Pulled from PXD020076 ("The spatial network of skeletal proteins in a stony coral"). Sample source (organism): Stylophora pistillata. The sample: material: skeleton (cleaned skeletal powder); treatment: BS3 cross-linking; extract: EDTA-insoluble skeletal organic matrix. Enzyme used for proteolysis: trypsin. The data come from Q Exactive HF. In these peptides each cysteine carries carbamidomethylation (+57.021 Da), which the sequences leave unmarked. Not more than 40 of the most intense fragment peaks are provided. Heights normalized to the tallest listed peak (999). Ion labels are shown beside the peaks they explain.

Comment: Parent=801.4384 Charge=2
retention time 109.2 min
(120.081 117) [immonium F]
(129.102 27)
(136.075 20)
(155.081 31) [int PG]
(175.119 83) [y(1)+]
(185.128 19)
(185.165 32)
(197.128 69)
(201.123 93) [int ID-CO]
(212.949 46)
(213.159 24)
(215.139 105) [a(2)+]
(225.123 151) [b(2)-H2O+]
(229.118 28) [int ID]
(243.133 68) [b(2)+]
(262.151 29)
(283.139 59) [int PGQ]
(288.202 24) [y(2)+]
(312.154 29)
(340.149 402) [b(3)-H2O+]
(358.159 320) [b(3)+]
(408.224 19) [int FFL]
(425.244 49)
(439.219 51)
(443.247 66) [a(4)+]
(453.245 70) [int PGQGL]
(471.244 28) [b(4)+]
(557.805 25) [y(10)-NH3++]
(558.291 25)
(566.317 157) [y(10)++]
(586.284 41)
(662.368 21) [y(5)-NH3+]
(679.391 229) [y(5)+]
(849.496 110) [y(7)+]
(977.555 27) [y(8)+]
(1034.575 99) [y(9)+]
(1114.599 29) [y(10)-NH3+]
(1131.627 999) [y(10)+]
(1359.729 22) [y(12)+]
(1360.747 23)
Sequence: EIDIPGQGLPFFLR, probability 0.99
Formula: C76H116N18O20 | Calculated monoisotopic mass: 1600.8613 Da | Mass error: +0.6 ppm | Matched intensity: 87% | Bond coverage: 9 of 13 | Source protein: Mucin-4 (MUC4, A0A2B4RR96) | Residues: 2139-2152 | Organism: Stylophora pistillata | Precursor neutral mass: 1600.862 Da | Order taken from the database: E1-I2, G8-L9, P10-F12